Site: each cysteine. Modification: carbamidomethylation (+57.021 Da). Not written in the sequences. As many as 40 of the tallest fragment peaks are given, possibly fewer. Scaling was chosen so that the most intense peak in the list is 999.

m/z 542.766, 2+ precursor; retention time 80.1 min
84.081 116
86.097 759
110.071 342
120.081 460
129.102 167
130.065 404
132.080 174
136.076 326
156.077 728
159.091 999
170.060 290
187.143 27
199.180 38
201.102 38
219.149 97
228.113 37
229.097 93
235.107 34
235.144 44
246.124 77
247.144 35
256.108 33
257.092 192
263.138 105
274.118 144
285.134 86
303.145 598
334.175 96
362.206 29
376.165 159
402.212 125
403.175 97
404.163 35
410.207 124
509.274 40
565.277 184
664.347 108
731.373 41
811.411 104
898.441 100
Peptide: WSFVYVFH [almost certain]
Monoisotopic mass: 1083.5178 Da | Matched intensity: 67% | Cleavages seen: 7 of 7 | Protein: Transmembrane glycoprotein NMB (Gpnmb, Q99P91) | Position in protein: 171-178 | Residues whose order the peaks leave open: none
Explained peaks: 110.071 -> immonium H | 120.081 -> immonium F | 136.076 -> immonium Y | 156.077 -> y1 | 159.091 -> immonium W | 219.149 -> int(FV-CO) | 235.107 -> int(SF) | 235.144 -> int(VY-CO) | 246.124 -> a2 | 247.144 -> int(FV) | 256.108 -> b2-H2O | 263.138 -> int(VY) | 274.118 -> b2 | 285.134 -> y2-H2O | 303.145 -> y2 | 334.175 -> int(SFV) | 362.206 -> int(VYV) | 402.212 -> y3 | 403.175 -> b3-H2O | 410.207 -> int(FVY) | 509.274 -> int(FVYV) | 565.277 -> y4 | 664.347 -> y5 | 811.411 -> y6 | 898.441 -> y7

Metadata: Sample organism: Mus musculus. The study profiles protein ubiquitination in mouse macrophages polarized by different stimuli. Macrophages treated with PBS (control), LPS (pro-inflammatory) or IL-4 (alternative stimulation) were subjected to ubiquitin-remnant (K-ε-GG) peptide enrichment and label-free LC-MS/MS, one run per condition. Proteins were subjected to digestion with trypsin. Setup: Q Exactive, HCD.